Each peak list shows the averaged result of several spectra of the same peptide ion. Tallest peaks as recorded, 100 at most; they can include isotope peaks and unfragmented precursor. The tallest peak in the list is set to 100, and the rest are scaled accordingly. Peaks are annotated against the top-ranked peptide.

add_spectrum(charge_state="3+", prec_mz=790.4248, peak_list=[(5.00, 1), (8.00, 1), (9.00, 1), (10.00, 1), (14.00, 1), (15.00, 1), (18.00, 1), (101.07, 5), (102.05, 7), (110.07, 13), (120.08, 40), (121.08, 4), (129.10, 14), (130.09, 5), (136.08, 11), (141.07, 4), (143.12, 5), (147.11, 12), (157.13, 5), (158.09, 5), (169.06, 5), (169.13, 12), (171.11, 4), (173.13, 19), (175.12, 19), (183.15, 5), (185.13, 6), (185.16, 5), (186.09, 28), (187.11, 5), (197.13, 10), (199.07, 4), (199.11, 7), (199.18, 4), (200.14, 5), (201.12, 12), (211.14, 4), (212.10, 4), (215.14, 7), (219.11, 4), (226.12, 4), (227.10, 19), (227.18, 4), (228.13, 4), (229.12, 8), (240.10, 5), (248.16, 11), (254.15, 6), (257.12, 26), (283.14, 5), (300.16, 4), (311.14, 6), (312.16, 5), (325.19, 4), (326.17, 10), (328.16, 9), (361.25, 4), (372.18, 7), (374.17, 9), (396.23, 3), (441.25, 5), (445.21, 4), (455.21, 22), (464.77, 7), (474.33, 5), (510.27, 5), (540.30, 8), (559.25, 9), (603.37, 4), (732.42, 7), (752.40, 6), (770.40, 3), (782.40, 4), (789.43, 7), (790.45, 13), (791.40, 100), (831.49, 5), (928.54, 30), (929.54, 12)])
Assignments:
| m/z | ion |
|---|---|
| 102.05 | imm. E |
| 120.08 | imm. F |
| 121.08 | imm. F+i |
| 129.10 | y1-18 |
| 130.09 | y1-17 |
| 147.11 | y1 |
| 158.09 | a2 |
| 169.06 | b2-17 |
| 186.09 | b2 |
| 240.10 | b3-17 |
| 248.16 | y2 |
| 257.12 | b3 |
| 311.14 | b4-17 |
| 325.19 | internal NLP |
| 326.17 | internal PVE |
| 328.16 | b4 |
| 361.25 | y3 |
| 372.18 | internal EEL |
| 374.17 | internal PEF |
| 396.23 | internal ANLP |
| 441.25 | b5 |
| 445.21 | internal PEFA |
| 455.21 | internal PVEE |
| 464.77 | y8^2 |
| 474.33 | y4 |
| 559.25 | internal PEFAN |
| 603.37 | y5 |
| 732.42 | y6 |
| 752.40 | b8-18 |
| 770.40 | b8 |
| 831.49 | y7 |
| 928.54 | y8 |
| 929.54 | y8+i |
ID: ANAALESLPEFANLPVEELITK (99%)
Matched intensity: 47%

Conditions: Sampled organism(s): Escherichia coli. Tandem mass spectra were obtained by HCD.